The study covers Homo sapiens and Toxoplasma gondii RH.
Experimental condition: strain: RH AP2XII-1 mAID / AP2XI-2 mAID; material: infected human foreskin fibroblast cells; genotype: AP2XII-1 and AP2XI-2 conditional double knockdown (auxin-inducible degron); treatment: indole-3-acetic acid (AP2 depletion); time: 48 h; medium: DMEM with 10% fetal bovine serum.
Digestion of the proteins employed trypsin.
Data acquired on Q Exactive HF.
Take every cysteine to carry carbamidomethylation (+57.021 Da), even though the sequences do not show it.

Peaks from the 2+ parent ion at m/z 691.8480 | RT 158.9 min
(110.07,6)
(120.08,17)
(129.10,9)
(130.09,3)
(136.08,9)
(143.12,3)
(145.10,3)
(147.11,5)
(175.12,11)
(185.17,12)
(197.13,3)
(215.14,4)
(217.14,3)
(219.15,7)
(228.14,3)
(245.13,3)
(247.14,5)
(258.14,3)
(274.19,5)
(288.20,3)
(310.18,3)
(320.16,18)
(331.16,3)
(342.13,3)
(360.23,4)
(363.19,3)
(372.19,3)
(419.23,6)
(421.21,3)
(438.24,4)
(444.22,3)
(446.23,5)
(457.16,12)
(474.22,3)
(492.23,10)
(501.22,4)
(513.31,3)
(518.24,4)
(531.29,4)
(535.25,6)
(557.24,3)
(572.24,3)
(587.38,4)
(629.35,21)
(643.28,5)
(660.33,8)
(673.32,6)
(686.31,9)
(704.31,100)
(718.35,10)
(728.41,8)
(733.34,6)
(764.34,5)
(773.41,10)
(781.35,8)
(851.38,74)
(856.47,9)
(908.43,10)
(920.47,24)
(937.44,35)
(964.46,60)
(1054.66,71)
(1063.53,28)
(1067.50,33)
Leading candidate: TAFVLFPDEDTK
Chance of being right: 0.99
Elemental formula: C64H95N13O21; Monoisotopic mass: 1381.6765 Da; Mass error: +3.5 ppm; Bonds covered: 7 of 11; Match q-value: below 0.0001; Organism: Toxoplasma gondii; Observed mass: 1381.681 Da; Order not fixed by the main ion series: T1-F3, P7-D8, D10-T11
Marked peaks:
(110.07,6) ?
(120.08,17) Imm-F
(129.10,9) y(1)-H2O
(130.09,3) y(1)-NH3
(136.08,9) ?
(143.12,3) ?
(145.10,3) a(2)
(147.11,5) y(1)
(175.12,11) ?
(185.17,12) ?
(197.13,3) ?
(215.14,4) ?
(217.14,3) FP-CO internal
(219.15,7) FV-CO internal
(228.14,3) ?
(245.13,3) FP internal
(247.14,5) FV internal
(258.14,3) ?
(274.19,5) ?
(288.20,3) ?
(310.18,3) ?
(320.16,18) b(3)
(331.16,3) ?
(342.13,3) PDE internal
(360.23,4) FVL internal
(363.19,3) y(3)
(372.19,3) ?
(419.23,6) b(4)
(421.21,3) ?
(438.24,4) ?
(444.22,3) ?
(446.23,5) ?
(457.16,12) PDED internal
(474.22,3) y(4)-H2O
(492.23,10) y(4)
(501.22,4) ?
(513.31,3) ?
(518.24,4) ?
(531.29,4) ?
(535.25,6) ?
(557.24,3) ?
(572.24,3) ?
(587.38,4) ?
(629.35,21) ?
(643.28,5) ?
(660.33,8) ?
(673.32,6) ?
(686.31,9) y(6)-H2O
(704.31,100) y(6)
(718.35,10) ?
(728.41,8) ?
(733.34,6) ?
(764.34,5) ?
(773.41,10) ?
(781.35,8) ?
(851.38,74) y(7)
(856.47,9) ?
(908.43,10) ?
(920.47,24) ?
(937.44,35) ?
(964.46,60) y(8)
(1054.66,71) ?
(1063.53,28) y(9)
(1067.50,33) ?